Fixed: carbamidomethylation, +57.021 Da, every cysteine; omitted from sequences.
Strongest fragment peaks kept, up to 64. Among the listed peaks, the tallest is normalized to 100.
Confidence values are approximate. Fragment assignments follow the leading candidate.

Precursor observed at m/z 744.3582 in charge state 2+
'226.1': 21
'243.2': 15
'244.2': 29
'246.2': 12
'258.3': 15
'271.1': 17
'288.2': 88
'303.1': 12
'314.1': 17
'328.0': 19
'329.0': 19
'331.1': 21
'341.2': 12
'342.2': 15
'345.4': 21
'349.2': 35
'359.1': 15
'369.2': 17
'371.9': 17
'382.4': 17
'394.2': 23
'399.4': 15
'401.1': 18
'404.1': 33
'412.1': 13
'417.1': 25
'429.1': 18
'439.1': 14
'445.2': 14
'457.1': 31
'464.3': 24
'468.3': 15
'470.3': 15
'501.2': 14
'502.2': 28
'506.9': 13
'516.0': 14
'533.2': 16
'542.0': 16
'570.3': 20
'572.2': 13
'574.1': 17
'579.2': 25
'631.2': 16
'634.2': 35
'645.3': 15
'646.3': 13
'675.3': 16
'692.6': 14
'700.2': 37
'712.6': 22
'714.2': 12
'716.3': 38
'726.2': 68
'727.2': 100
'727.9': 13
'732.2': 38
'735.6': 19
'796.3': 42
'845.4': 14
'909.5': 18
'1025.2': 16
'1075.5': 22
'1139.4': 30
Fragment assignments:
- 246.2: y2
- 303.1: y3
- 404.1: y4
- 796.3: y8
- 909.5: y9
- 1139.4: y11
- 570.3: y11^2+
- 716.3: y13^2+
- 349.2: b3
- 464.3: b4
- 579.2: b5
- 533.2: y5-18
- 331.1: b3-18
- 675.3: b6-17
- 735.6: prec-18^2+
Top candidate: GKYDDIGTSM[+15.9949]TGVK
Confidence in the match: 0.99
Not ruled out: none
Modified residues: oxidation on M10
Formula: C62H102N16O24S
Mass error: +3.0 ppm
Intensity explained: 25%
Source protein: Glycine betaine-binding protein OpuAC (opuAC, P46922)
Species: Bacillus subtilis
Measured neutral mass: 1486.702 Da
Order not fixed by the main ion series: K2-Y3, G7-M10, V13-K14

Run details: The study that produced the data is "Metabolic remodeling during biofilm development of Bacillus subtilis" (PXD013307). Sample organism: Bacillus subtilis subsp. subtilis NCIB 3610 = ATCC 6051 = DSM 10. Conditions of this sample: strain: NCIB 3610; material: pellicle biofilm cells; time: 32 h. Enzyme used for proteolysis: trypsin. Fragmented by HCD. Fragment m/z values are accurate only to about 0.5.